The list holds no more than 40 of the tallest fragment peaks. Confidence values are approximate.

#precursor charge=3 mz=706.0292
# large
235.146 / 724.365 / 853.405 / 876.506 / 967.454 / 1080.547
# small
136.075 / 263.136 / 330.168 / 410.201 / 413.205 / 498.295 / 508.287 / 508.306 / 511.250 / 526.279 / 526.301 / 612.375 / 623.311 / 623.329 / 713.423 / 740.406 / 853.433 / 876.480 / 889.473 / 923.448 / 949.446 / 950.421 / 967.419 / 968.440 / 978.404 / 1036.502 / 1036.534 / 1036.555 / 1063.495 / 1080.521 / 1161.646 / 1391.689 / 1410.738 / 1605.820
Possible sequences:
1. YVFTPVTDLINETDFSVR 99%
Modified residues: none
Mass error: +6.3 ppm
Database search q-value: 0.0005
Source protein: ATP-dependent 6-phosphofructokinase (A0A0K0E0S9)
Protein positions: 765-782
Neutral mass: 2115.066 Da
Residues whose order the peaks leave open: Y1-V2, P5-D8, F15-R18
Annotation:
immonium Y	136.075
a2	235.146
b2	263.136
b3	410.201
int. PVTD	413.205
y4	508.287
b4	511.250
y5	623.311
y6	724.365
y7	853.405
b8	923.448
y8-H2O	949.446
y8-NH3	950.421
y8	967.454
b9	1036.534
y9-NH3	1063.495
y9	1080.521
y12-H2O	1391.689
y14	1605.820

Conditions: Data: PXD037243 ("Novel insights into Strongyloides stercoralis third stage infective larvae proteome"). Organism: Strongyloides stercoralis. Sample details: material: infective third-stage larvae (iL3); time: 3 days agar plate culture; extract: RapiGest SF in TEAB lysate, tryptic digest. Protease used: trypsin. These spectra were measured on TripleTOF 5600.